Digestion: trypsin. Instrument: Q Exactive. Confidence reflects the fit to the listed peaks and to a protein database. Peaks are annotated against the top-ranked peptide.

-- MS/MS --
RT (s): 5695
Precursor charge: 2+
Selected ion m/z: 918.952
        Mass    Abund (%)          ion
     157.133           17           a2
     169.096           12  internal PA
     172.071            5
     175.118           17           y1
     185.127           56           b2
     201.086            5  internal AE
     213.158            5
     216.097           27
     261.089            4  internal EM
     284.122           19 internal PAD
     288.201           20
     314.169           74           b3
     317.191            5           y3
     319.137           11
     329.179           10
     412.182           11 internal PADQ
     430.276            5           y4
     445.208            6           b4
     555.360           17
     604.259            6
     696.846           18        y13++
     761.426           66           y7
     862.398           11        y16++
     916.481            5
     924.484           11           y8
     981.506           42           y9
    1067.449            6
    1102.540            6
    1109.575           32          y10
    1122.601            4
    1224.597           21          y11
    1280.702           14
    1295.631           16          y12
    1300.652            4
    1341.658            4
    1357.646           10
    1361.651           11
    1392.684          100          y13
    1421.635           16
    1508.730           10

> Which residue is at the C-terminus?
The residue is arginine (R).

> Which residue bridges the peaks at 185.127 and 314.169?
The two peaks differ by 129.042; this matches glutamate (E), residue mass 129.043.

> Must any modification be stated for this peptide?
No.

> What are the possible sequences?
LAEMPADQGYPAYLAAR (99%)

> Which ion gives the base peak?
The peak at m/z 1392.684 belongs to y13, i.e. the last 13 residues (PADQGYPAYLAAR), charge 1+.

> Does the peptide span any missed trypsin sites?
No missed cleavages.

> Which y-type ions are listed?
y1, y3, y4, y7, y8, y9, y10, y11, y12, y13 and y16.